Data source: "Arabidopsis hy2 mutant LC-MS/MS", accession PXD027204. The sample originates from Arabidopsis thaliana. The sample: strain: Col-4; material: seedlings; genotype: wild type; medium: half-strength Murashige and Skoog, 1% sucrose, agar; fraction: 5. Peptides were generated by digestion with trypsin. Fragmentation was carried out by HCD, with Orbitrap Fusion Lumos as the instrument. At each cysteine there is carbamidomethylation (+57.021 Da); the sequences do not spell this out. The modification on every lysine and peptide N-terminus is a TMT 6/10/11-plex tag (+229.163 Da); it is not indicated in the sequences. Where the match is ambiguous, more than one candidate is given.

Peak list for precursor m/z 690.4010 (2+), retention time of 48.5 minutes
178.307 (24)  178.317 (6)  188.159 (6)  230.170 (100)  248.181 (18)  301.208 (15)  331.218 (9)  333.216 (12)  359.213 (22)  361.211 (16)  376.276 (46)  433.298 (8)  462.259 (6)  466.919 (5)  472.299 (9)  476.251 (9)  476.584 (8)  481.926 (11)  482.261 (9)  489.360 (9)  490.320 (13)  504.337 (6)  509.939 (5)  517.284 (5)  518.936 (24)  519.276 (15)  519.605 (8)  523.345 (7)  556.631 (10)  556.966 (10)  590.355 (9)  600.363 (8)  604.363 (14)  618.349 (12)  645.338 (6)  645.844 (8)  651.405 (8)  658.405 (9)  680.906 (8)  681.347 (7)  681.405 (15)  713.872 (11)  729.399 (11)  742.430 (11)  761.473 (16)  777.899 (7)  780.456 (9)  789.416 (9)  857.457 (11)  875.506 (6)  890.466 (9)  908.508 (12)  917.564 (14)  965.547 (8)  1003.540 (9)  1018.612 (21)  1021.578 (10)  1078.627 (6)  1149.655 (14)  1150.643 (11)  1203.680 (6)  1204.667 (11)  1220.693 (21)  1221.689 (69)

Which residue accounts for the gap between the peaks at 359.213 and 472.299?
It works out to 113.086, which fits leucine or isoleucine (L/I) (residue mass 113.084).

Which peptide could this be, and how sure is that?
1. EIQEQFK (very strong)

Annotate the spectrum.
376.276 y1
523.345 y2
651.405 y3
908.508 y5
359.213 b1
472.299 b2
600.363 b3
729.399 b4
857.457 b5
331.218 a1
230.170 whole tag

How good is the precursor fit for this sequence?
Against the calculated m/z of 690.4004, the error is +0.9 ppm.

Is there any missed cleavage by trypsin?
No.